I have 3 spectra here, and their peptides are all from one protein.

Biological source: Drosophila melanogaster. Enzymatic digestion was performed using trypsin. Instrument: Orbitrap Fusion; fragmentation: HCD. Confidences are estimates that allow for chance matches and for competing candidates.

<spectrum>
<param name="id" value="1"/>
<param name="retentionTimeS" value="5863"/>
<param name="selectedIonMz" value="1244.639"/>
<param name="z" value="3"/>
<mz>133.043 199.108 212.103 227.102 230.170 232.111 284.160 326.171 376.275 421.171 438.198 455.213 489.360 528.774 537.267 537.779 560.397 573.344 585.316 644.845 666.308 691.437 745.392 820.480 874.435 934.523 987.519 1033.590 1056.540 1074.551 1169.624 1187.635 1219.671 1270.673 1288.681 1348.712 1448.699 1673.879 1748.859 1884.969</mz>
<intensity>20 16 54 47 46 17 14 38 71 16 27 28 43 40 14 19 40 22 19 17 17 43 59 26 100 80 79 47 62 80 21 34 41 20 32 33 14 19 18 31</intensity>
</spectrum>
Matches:
* [TMT6plex]-LTEGDELSLTC[Carbamidomethyl]VGSGVPNPEVEWVNEMALK[TMT6plex] | 99%
Explained peaks: y1 +K[TMT6plex] at 376.275 | y2 +L at 489.360 | y3 +A at 560.397 | y4 +M at 691.437 | y5 +E at 820.480 | y6 +N at 934.523 | y7 +V at 1033.590 | y8 +W at 1219.671 | y9 +E at 1348.712 | y12 +PEV at 1673.879 | y14 +PN at 1884.969 | b3 +[TMT6plex]-LTE at 573.344 | b5 +GD at 745.392 | b6 +E at 874.435 | b7 +L at 987.519 | b8 +S at 1074.551 | b9 +L at 1187.635 | b10 +T at 1288.681 | b15 at 1748.859 | b8-H2O at 1056.540 | b9-H2O at 1169.624 | b10-H2O at 1270.673 | internal PE-CO at 199.108 | internal PN at 212.103 | internal PE at 227.102 | internal PEV at 326.171 | internal PNPE at 438.198 | internal PEVE at 455.213 | internal PNPEV at 537.267 | internal PNPEVE at 666.308 | imm C(cam) at 133.043 | tag ion at 230.170

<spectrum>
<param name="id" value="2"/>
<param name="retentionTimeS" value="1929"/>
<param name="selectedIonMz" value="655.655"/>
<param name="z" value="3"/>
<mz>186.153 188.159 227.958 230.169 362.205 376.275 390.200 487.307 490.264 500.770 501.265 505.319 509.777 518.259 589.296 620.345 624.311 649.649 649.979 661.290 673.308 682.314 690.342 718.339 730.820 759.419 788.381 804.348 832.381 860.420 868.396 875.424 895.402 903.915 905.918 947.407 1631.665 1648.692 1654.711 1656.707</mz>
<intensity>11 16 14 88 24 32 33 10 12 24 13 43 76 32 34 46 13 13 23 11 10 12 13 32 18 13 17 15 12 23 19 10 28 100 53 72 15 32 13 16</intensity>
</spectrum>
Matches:
* [TMT6plex]-C[Carbamidomethyl]QAENDQNRDEK[TMT6plex] | 99%
Explained peaks: y1 +K[TMT6plex] at 376.275 | y2 +E at 505.319 | y3 +D at 620.345 | y6 2+ +QNR at 509.777 | y8 2+ +ND at 624.311 | y11 2+ +QAE at 788.381 | b1 +[TMT6plex]-C[Carbamidomethyl] at 390.200 | b2 +Q at 518.259 | b3 +A at 589.296 | b4 +E at 718.339 | b5 +N at 832.381 | b6 +D at 947.407 | b9 2+ +QNR at 673.308 | b10 2+ +D at 730.820 | y2-H2O at 487.307 | y4-NH3 at 759.419 | y6-H2O 2+ at 500.770 | y6-NH3 2+ at 501.265 | a1 at 362.205 | a2 at 490.264 | a4 at 690.342 | parent-H2O 3+ at 649.649 | parent-NH3 3+ at 649.979 | tag ion at 230.169

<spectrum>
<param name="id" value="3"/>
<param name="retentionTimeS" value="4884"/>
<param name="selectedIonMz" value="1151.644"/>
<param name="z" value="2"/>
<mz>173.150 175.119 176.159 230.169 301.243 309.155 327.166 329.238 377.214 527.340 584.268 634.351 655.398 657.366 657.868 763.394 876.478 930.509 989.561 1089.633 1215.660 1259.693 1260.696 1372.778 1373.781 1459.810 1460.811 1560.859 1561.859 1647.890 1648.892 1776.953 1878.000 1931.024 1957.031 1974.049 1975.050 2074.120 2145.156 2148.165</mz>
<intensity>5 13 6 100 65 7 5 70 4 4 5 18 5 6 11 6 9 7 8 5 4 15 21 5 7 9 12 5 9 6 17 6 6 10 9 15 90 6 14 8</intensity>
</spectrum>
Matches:
* [TMT6plex]-VPTQSTSIGNVILESAVTTR | 99%
Explained peaks: y1 +R at 175.119 | y3 +TT at 377.214 | y6 +SAV at 634.351 | y7 +E at 763.394 | y8 +L at 876.478 | y9 +I at 989.561 | y12 +GNV at 1259.693 | y13 +I at 1372.778 | y14 +S at 1459.810 | y15 +T at 1560.859 | y16 +S at 1647.890 | y19 +PTQ at 1974.049 | b1 +[TMT6plex]-V at 329.238 | b3 +PT at 527.340 | b4 +Q at 655.398 | b7 +STS at 930.509 | y19-NH3 at 1957.031 | a1 at 301.243 | internal PTQ-H2O at 309.155 | internal PTQ at 327.166 | tag ion at 230.169 | y12 isotope at 1260.696 | y13 isotope at 1373.781 | y14 isotope at 1460.811 | y15 isotope at 1561.859

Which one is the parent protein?
Terribly reduced optic lobes, isoform BD (trol, A0ACD4DAU3).